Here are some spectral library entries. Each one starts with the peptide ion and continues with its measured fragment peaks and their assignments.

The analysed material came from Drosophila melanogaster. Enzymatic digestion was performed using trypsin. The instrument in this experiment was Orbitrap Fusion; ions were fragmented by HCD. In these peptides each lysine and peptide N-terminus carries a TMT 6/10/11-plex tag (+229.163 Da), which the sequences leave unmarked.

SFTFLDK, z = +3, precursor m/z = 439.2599
120.081	89	imm. F
125.071	2	?
143.081	1	?
157.126	1	?
158.613	3	?
166.086	6	?
171.076	1	?
173.150	2	?
176.160	3	?
183.113	1	?
188.160	2	?
193.142	1	?
201.123	1	?
218.641	1	?
221.128	1	?
230.170	36	whole tag
233.165	3	?
251.155	2	y4+++
260.160	2	?
265.152	2	?
274.157	2	?
282.670	2	?
289.207	6	a1
299.191	2	?
301.678	2	?
317.202	32	b1
318.144	1	?
331.254	2	?
349.243	5	?
359.249	2	y1-NH3
376.275	68	y1
377.238	19	?
432.281	2	?
436.275	18	a2
446.260	5	b2-H2O
460.275	5	?
464.270	53	b2
473.292	3	y2-H2O
478.286	2	?
490.299	2	?
491.302	100	y2
493.296	1	?
519.313	4	?
521.292	19	?
521.326	5	?
524.274	8	?
529.297	3	?
537.323	27	a3
547.307	46	b3-H2O
564.313	1	?
565.318	85	b3
576.334	3	?
583.311	2	?
593.295	2	?
604.386	28	y3
611.306	3	?
620.360	3	?
640.365	4	?
666.381	4	?
668.360	4	?
684.391	24	a4
694.376	8	b4-H2O
712.386	21	b4
751.455	2	y4
Probability: 99%

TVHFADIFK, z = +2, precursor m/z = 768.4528
173.150	7	?
176.160	9	?
186.153	5	?
188.160	7	?
230.170	100	whole tag
237.135	9	int VH
257.140	8	int HF-CO
277.085	5	?
285.134	13	int HF
287.191	12	?
302.117	6	?
303.223	23	a1
313.207	7	?
331.218	79	b1
334.139	6	int FAD
345.197	5	?
358.265	5	y1-H2O
376.276	63	y1
384.203	5	int VHF
386.260	8	?
402.291	28	a2
412.276	10	b2-H2O
430.286	69	b2
439.708	7	?
450.742	7	b6++
471.199	15	int HFAD
473.328	6	?
492.266	10	?
505.318	20	?
513.226	12	?
523.344	44	y2
539.350	27	a3
556.288	6	?
558.264	12	?
567.345	64	b3
570.267	5	?
584.283	7	?
590.263	6	?
618.402	10	?
621.308	25	?
636.428	56	y3
686.419	15	a4
705.435	13	?
714.414	27	b4
731.353	5	?
749.367	27	?
751.455	25	y4
785.451	13	b5
806.482	7	?
822.493	46	y5
850.415	5	?
878.410	32	?
893.515	9	?
900.478	63	b6
961.447	5	?
964.552	5	?
969.561	39	y6
1013.562	12	b7
1106.620	23	y7
1160.630	6	b8
1205.688	6	y8
1377.774	7	?
1378.775	16	?
1380.781	15	?
Probability: 99%

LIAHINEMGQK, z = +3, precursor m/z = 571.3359
120.081	2	?
136.076	2	?
159.092	3	?
175.119	4	?
216.098	2	int NE-CO
223.155	2	?
226.082	2	int NE-H2O
228.134	4	int IN
230.170	39	whole tag
244.093	5	int NE
248.181	6	?
288.203	5	?
310.726	2	?
315.259	5	a1
318.723	9	?
332.720	39	b4++
343.254	14	b1
357.176	2	int INE
375.263	2	?
376.275	37	y1
389.262	5	b5++
428.343	3	a2
432.286	3	?
446.284	16	b6++
447.313	4	?
456.338	26	b2
463.307	2	?
487.307	4	y2-NH3
489.359	2	?
491.302	4	?
496.807	3	?
497.309	4	?
499.380	4	a3
502.292	3	b7-NH3++
504.334	9	y2
510.805	11	b7++
511.306	12	b7++ iso1
527.375	100	b3
539.338	3	?
544.293	3	?
544.329	4	y3-NH3
558.344	3	?
559.292	4	?
561.355	48	y3
592.350	3	?
636.439	12	a4
657.377	3	?
664.434	37	b4
679.382	3	?
680.386	4	?
692.396	23	y4
727.382	4	?
728.385	6	?
745.393	3	?
746.395	4	?
777.518	3	b5
803.428	4	y5-H2O
821.439	10	y5
831.423	2	?
918.455	3	y6-NH3
935.482	17	y6
946.450	4	?
1048.565	2	y7
1049.569	3	y7 iso1
Probability: 99%

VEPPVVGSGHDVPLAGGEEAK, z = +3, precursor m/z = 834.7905
167.092	6	?
175.119	10	?
183.149	11	int PL-CO
211.144	7	int PL
230.170	68	whole tag
245.076	4	?
248.180	7	?
253.093	20	int HD
282.181	4	int PLA
288.203	4	?
294.181	4	int PPV
301.243	11	a1
310.114	15	int GHD
311.146	4	?
326.696	7	?
329.238	20	b1
376.275	38	y1
393.249	5	int PPVV
397.146	9	int SGHD
430.285	8	a2
436.157	4	?
447.312	26	y2
454.167	26	?
458.280	64	b2
550.810	6	y9++
553.236	19	?
555.333	19	b3
576.355	16	y3
580.834	15	?
594.831	13	b10++
605.379	4	?
616.353	11	?
638.347	4	?
638.848	5	?
643.340	7	b11-H2O++
643.841	8	b11-H2O++ iso1
652.345	100	b11++
652.846	100	b11++ iso1
687.882	11	?
701.879	11	b12++
702.380	13	b12++ iso1
705.397	5	y4
723.459	14	a5
751.454	48	b5
762.419	12	y5
776.504	4	?
819.440	41	y6
822.527	5	a6
846.409	15	?
850.523	32	b6
890.477	37	y7
907.544	13	b7
917.481	4	y17-NH3++
945.488	5	?
994.577	13	b8
1003.560	14	y8
1051.597	29	b9
1082.604	5	y9-H2O
1100.613	94	y9
1199.682	9	y10
1303.680	7	b11
1304.686	7	b11 iso1
1314.707	5	y11
1315.715	6	y11 iso1
Probability: 99%

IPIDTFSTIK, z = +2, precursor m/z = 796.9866
120.081	2	imm. F
173.149	3	?
175.119	1	?
175.156	2	?
176.160	4	?
183.149	7	int PI-CO
186.153	2	?
188.160	3	?
211.144	3	int PI
229.167	3	?
229.186	2	?
230.170	100	whole tag
248.181	2	?
301.243	3	?
313.243	1	?
315.259	42	a1
326.171	8	int PID
329.238	4	?
343.254	43	b1
376.275	25	y1
409.207	3	?
427.218	4	int PIDT
440.306	2	b2
473.328	2	?
489.359	11	y2
492.302	3	?
525.395	1	a3
546.292	2	?
553.391	2	b3
556.276	2	?
574.286	2	int PIDTF
590.407	9	y3
605.386	1	?
668.418	9	b4
677.439	15	y4
726.345	3	?
734.427	1	?
735.431	1	?
738.966	2	?
739.467	2	?
744.356	3	?
769.465	2	b5
824.508	7	y5
857.440	1	?
893.502	2	?
916.534	2	b6
925.555	13	y6
1003.565	2	b7
1006.586	1	?
1022.570	1	y7-H2O
1040.582	9	y7
1086.602	1	b8-H2O
1093.594	2	?
1095.601	1	?
1104.614	1	b8
1119.670	1	?
1153.666	2	y8
1206.691	1	?
1232.708	2	y9-H2O
1250.718	27	y9
1363.802	1	?
1434.840	2	?
1435.840	4	?
1437.848	3	?
Probability: 99%

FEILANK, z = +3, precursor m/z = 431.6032
134.045	1	?
141.066	1	?
147.076	2	?
157.125	4	?
157.133	1	?
173.390	1	?
193.141	4	?
216.144	3	?
230.170	34	whole tag
313.242	2	?
315.258	1	?
330.269	1	?
343.253	4	?
349.243	8	a1
376.275	19	y1
377.238	25	b1
386.259	1	?
462.326	1	?
473.291	9	y2-NH3
478.285	20	a2
490.318	35	y2
501.286	3	?
505.277	2	?
506.280	100	b2
529.332	2	?
544.328	4	y3-NH3
561.354	27	y3
573.358	2	?
576.371	2	?
588.370	1	?
591.369	15	a3
598.354	3	?
604.364	7	?
616.364	4	?
618.383	1	?
619.364	40	b3
674.438	2	y4
704.451	2	a4
732.447	8	b4
Probability: 99%